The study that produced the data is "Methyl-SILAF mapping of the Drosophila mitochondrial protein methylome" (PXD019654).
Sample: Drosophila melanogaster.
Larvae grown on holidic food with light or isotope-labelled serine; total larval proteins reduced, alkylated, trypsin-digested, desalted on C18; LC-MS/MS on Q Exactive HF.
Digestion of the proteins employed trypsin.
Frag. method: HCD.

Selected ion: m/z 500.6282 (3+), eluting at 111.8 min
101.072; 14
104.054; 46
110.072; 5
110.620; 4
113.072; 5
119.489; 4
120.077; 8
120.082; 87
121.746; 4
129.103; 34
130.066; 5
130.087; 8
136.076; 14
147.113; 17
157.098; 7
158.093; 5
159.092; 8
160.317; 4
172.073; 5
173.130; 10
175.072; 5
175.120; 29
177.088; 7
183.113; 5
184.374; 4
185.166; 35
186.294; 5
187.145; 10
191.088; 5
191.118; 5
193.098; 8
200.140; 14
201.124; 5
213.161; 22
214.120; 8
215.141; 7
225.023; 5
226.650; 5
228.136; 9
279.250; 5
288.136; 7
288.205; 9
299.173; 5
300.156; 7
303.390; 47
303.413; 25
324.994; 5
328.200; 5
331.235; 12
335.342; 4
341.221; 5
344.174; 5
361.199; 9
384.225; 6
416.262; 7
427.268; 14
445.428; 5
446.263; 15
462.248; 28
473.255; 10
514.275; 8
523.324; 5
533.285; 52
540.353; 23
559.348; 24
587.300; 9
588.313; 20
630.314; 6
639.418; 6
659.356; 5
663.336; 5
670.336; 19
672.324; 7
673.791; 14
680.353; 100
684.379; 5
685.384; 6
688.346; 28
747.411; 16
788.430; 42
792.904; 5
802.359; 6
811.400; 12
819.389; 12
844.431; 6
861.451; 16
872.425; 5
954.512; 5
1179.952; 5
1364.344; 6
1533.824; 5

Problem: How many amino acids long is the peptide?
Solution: A total of 14 residues.

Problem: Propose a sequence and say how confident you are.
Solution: AKQVLVNGMLDALK, probability 0.99

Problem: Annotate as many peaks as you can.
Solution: Imm-Q = 101.072; Imm-M = 104.054; y1-H2O = 129.103; y1-NH3 = 130.087; y1 = 147.113; b2-NH3 = 183.113; b2 = 200.140; b3 = 328.200; y3 = 331.235; b4 = 427.268; y4 = 446.263; b5-NH3 = 523.324; b5 = 540.353; y5 = 559.348; b6 = 639.418; y7 = 747.411; y8-NH3 = 844.431; y8 = 861.451
Probable second peptide in the scan: KMNVNTMFATWR (3+), giving y1 = 175.120; y2 = 361.199; y3 = 462.248; b4 = 473.255; y4 = 533.285; b5 = 587.300; y5 = 680.353; b6 = 688.346; y6 = 811.400; b7 = 819.389